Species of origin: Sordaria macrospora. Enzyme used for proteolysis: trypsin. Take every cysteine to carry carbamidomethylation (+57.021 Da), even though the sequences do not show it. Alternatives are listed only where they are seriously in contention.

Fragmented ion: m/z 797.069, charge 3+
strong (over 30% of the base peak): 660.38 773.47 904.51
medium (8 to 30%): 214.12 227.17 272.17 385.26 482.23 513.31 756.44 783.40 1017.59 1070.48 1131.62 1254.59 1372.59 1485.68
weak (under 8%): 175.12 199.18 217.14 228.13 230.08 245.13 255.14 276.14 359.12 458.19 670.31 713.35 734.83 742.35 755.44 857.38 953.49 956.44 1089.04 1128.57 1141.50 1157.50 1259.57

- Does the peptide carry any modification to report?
  No modifications to list.

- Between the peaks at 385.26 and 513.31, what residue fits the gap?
  Taking the difference yields 128.05, in agreement with glutamine (Q), residue mass 128.06.

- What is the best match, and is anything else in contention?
  VNDEVRQNDSTNLMLFQIPR (prob. 0.99)

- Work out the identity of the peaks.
  175.12,y1
214.12,b2
217.14,int. LM-CO
228.13,int. NL
230.08,int. ND
245.13,int. LM
255.14,y2-NH3
272.17,y2
276.14,int. FQ
359.12,int. NDE
385.26,y3
458.19,b4
513.31,y4
660.38,y5
713.35,b6
734.83,b13-NH3++
756.44,y6-NH3
773.47,y6
904.51,y7
1017.59,y8
1070.48,b9
1131.62,y9
1157.50,b10
1372.59,b12
1485.68,b13

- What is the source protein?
  Fumarylacetoacetase-like C-terminal domain-containing protein (SMACR_02997, A0A8S8ZZJ4), residues 156 to 175.

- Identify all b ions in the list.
  b2, b4, b6, b9, b10, b12 and b13.